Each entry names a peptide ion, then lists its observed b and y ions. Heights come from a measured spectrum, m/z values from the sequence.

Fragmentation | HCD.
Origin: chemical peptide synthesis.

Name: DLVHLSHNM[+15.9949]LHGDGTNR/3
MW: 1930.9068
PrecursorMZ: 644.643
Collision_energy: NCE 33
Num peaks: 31
175.119 25 y1
229.118 76 b2
328.187 8 b3
378.673 51 y7(2+)
401.714 5 b7(2+)
435.215 6 y8(2+)
447.231 64 y4
458.735 27 b8(2+)
465.246 43 b4
508.733 6 y9(2+)
532.253 20 b9(2+)
562.258 16 y5
565.754 7 y10(2+)
578.330 20 b5
619.279 100 y6
634.283 25 y11(2+)
665.362 10 b6
677.799 71 y12(2+)
734.341 54 y13(2+)
743.349 7 b13(2+)
756.338 76 y7
771.860 20 b14(2+)
802.421 6 b7
802.871 50 y14(2+)
852.405 7 y15(2+)
869.422 16 y8
916.464 9 b8
1063.499 5 b9
1130.501 8 y10
1176.583 10 b10
1354.592 6 y12

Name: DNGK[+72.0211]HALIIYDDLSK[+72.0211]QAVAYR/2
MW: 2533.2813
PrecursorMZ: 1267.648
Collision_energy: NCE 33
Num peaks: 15
175.119 100 y1
409.219 6 y3
487.215 5 b4
624.274 20 b5
695.311 32 b6
808.395 17 b7
921.479 24 b8
978.489 14 b16(2+)
1107.616 8 y9
1197.626 81 b10
1222.643 9 y10
1337.670 7 y11
1500.733 13 y12
1613.817 12 y13
1726.901 33 y14

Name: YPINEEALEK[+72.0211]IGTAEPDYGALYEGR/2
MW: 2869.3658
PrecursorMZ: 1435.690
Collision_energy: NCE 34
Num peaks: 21
175.119 19 y1
232.140 33 y2
261.123 17 b2
361.183 13 y3
488.250 9 b4
524.246 18 y4
617.293 10 b5
746.336 15 b6
765.389 22 y7
817.373 16 b7
928.452 100 y8
930.457 22 b8
1059.499 12 b9
1140.532 93 y10
1269.575 19 y11
1340.612 13 y12
1441.659 18 y13
1498.681 96 y14
1611.765 23 y15
1811.881 17 y16
1940.924 13 y17

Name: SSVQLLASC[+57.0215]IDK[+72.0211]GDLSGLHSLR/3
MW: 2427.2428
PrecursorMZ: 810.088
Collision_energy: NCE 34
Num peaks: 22
175.071 12 b2
175.119 56 y1
256.651 7 y4(2+)
274.140 14 b3
288.203 14 y2
313.193 5 y5(2+)
375.235 28 y3
402.198 20 b4
512.294 34 y4
515.282 18 b5
625.378 6 y5
627.844 10 y11(2+)
682.399 30 y6
685.357 5 y12(2+)
741.899 9 y13(2+)
769.432 46 y7
882.516 38 y8
997.543 23 y9
1054.564 100 y10
1254.680 37 y11
1369.707 57 y12
1482.791 12 y13

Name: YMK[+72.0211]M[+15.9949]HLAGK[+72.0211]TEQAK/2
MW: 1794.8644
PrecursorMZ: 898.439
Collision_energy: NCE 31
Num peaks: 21
147.113 46 y1
218.150 71 y2
295.111 13 b2
346.208 61 y3
475.251 10 y4
482.225 7 b7(2+)
495.227 55 b3
576.299 34 y5
577.812 98 y10(2+)
651.330 11 y11(2+)
661.318 17 b10(2+)
751.388 35 y12(2+)
776.415 47 y6
833.436 59 y7
892.406 21 b6
904.473 100 y8
963.443 16 b7
1154.616 48 y10
1220.580 11 b9
1301.652 47 y11
1321.628 28 b10

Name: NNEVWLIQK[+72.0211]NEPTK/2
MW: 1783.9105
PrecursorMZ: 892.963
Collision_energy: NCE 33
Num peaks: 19
147.113 8 y1
229.093 75 b2
248.160 5 y2
345.213 37 y3
358.136 100 b3
457.204 26 b4
474.256 8 y4
588.299 23 y5
643.283 12 b5
656.338 1 b10(2+)
756.367 8 b6
788.415 23 y6
869.452 6 b7
916.473 33 y7
1029.557 47 y8
1142.642 42 y9
1328.721 67 y10
1427.789 14 y11
1556.832 3 y12